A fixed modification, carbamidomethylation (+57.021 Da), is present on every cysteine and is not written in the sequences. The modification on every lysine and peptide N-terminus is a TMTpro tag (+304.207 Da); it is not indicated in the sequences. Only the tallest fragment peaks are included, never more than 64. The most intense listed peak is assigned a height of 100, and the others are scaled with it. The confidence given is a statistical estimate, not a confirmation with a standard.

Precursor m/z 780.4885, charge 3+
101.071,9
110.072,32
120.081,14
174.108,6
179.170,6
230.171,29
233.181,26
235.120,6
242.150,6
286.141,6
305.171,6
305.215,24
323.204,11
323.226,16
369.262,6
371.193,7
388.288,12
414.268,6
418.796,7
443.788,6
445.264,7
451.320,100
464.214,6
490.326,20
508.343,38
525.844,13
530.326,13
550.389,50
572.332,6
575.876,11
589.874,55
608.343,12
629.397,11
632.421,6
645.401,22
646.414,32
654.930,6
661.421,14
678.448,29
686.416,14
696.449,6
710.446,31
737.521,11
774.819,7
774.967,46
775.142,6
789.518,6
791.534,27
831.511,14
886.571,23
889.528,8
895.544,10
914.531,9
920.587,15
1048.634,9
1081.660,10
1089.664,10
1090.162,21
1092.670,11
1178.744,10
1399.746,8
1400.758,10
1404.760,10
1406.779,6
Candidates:
1. KVE(me)AQLQELQVK: 0.90
Calculated monoisotopic mass: 2338.4406 Da | Precursor mass error: +1.3 ppm | Matched intensity: 52% | Cleavages seen: 11 of 11 | Order not shown by the fragments: none
Peak assignments:
m/z 451.320: y1+
m/z 589.874: b5++
m/z 550.389: y2+
m/z 774.967: b8++
m/z 646.414: b6++
m/z 710.446: b7++
m/z 678.448: y3+
m/z 791.534: y4+
m/z 305.215: whole tag
m/z 490.326: b3++
m/z 831.511: b9++
m/z 661.421: y3-NH3+
m/z 525.844: b4++
m/z 737.521: b1+
m/z 895.544: b10++
m/z 1178.744: b5+
m/z 1048.634: y6+
m/z 101.071: Q immonium
m/z 418.796: b2++
m/z 371.193: LQE internal
m/z 774.819: precursor-NH3+++
m/z 369.262: b1++
m/z 242.150: QL internal

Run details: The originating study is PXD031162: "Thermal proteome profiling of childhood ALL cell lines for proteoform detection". Species: Homo sapiens. Conditions of this sample: material: cells; health: childhood B cell precursor acute lymphoblastic leukemia; extract: soluble protein after heat treatment; fraction: 55. Enzymatic digestion was performed using trypsin. The fragmentation method was HCD, and the measurements were made on Q Exactive HF.